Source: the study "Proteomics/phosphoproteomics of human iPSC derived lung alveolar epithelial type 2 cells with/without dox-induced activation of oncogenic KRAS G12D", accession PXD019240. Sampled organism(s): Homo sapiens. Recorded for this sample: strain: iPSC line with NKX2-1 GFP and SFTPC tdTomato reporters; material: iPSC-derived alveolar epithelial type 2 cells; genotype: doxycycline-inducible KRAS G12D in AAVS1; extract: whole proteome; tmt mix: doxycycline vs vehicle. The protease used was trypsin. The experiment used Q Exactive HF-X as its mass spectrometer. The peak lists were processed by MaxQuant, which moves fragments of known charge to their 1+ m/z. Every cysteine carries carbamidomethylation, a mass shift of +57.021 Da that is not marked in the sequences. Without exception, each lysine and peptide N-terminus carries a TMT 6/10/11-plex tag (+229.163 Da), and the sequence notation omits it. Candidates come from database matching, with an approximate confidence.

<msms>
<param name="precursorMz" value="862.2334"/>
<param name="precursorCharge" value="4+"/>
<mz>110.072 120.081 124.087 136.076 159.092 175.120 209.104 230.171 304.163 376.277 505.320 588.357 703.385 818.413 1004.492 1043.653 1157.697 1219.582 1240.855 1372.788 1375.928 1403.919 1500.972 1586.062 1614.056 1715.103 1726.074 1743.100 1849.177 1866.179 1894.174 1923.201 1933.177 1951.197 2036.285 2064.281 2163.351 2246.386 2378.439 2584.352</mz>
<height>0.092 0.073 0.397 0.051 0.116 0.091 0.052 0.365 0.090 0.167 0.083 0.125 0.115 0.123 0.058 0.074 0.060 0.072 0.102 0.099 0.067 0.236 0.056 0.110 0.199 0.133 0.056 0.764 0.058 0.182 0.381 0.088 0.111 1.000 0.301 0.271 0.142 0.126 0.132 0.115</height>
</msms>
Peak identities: 1743.100: b11, 230.171: tag ion, 1403.919: b8, 1614.056: b10, 376.277: y1, 2163.351: b15, 1715.103: a11, 2378.439: b17, 2246.386: b16-H2O, 588.357: y3-CH4SO, 818.413: y5-CH4SO, 159.092: imm W, 703.385: y4-CH4SO, 1586.062: a10, 1240.855: b7, 110.072: imm H, 505.320: y2, 1219.582: y8-CH4SO, 1375.928: a8, 1004.492: y6-CH4SO, 1500.972: b9, 1726.074: b11-NH3, 136.076: imm Y
Likeliest peptide: RGILTLKYPIEHGIITNWDDM[Oxidation]EK - 0.90
Modifications: oxidation on M21
Calculated mass: 3444.9048 Da
Precursor error: -0.1 ppm
Explained intensity: 50%
Measured neutral mass: 3444.904 Da
Order taken from the database: R1-K7, H12-I15, T16-N17, W18-M21